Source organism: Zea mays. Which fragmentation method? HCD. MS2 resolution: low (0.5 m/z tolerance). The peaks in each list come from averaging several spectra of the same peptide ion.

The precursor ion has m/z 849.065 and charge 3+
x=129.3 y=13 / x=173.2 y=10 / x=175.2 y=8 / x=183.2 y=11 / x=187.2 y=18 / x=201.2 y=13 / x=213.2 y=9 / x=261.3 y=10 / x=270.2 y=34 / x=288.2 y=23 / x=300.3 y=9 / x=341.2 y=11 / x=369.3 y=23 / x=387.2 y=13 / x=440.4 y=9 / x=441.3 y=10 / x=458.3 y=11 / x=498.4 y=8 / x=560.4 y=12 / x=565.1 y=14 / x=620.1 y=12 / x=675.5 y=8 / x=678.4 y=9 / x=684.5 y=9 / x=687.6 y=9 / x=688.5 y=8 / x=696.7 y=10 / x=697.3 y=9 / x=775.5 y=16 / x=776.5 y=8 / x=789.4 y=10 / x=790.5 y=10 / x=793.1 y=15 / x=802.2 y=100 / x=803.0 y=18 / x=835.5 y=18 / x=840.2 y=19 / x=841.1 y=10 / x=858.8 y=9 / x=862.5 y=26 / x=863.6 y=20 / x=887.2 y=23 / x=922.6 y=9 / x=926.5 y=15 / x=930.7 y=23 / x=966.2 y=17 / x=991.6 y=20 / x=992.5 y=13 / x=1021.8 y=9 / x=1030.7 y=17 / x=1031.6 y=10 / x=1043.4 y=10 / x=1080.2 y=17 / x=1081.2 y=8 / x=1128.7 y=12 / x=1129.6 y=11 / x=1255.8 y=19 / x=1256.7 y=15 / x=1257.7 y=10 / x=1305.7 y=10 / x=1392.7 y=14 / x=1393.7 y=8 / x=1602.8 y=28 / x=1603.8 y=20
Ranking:
1) GETVVEASGLPLSSYEHNDGNQGGK | very strong, 99%
Calculated monoisotopic mass: 2544.1728 Da
Share of listed intensity explained: 50%
Cleavages seen: 16 of 24
Order not fixed by the main ion series: G1-E2, P11-L12, S14-E16, G20-Q22, G23-K25
Marked peaks: [(187.2, "b2"), (261.3, "y3"), (270.2, "b3-18"), (288.2, "b3"), (369.3, "b4-18"), (387.2, "b4"), (560.4, "y6"), (675.5, "y7"), (696.7, "y13(2+)"), (789.4, "y8"), (793.1, "y15-18(2+)"), (802.2, "y15(2+)"), (858.8, "y16(2+)"), (887.2, "y17(2+)"), (926.5, "y9"), (930.7, "y18(2+)"), (966.2, "y19(2+)"), (1030.7, "y20(2+)"), (1080.2, "y21(2+)"), (1305.7, "y12"), (1392.7, "y13"), (1393.7, "y13 iso1"), (1602.8, "y15"), (1603.8, "y15 iso1")]